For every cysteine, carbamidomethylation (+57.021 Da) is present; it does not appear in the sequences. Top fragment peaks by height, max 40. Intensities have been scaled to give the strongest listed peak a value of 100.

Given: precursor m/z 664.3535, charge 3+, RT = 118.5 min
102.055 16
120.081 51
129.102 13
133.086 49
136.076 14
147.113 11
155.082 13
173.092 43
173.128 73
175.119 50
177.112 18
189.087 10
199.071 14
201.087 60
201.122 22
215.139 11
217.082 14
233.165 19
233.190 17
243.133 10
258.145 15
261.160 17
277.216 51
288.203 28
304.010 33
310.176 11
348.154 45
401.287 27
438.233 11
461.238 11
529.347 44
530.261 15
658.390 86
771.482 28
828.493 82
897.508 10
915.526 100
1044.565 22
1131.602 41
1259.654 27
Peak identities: [(102.055, "imm. E"), (120.081, "imm. F"), (173.092, "a2"), (173.128, "int(SL-CO)"), (175.119, "y1"), (189.087, "int(SE-CO)"), (199.071, "int(SE-H2O)"), (201.087, "b2"), (201.122, "int(SL)"), (215.139, "int(LE-CO)"), (217.082, "int(SE)"), (233.165, "int(FL-CO)"), (243.133, "int(LE)"), (258.145, "int(SLG)"), (261.160, "int(FL)"), (288.203, "y2"), (348.154, "b3"), (401.287, "y3"), (461.238, "b4"), (529.347, "y4"), (658.390, "y5"), (828.493, "y7"), (897.508, "y8-H2O"), (915.526, "y8"), (1044.565, "y9"), (1131.602, "y10"), (1259.654, "y12")]
Candidates, best first:
* AEFLASLGASESGLEQIIR (prob. 99%)
Chemical formula: C87H143N23O30; Explained intensity: 77%; Bonds covered: 13 of 18; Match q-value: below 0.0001; Observed mass: 1990.039 Da; Stretches of unproven order: A1-E2, A5-L7, G8-A9, G13-L14

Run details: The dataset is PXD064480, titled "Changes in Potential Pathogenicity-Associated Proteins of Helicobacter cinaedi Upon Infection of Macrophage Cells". Species: Helicobacter cinaedi CCUG 18818 = ATCC BAA-847. Recorded for this sample: strain: ATCC BAA-847. Proteolytic enzyme: trypsin. The mass spectrometer used for acquisition was Q Exactive HF.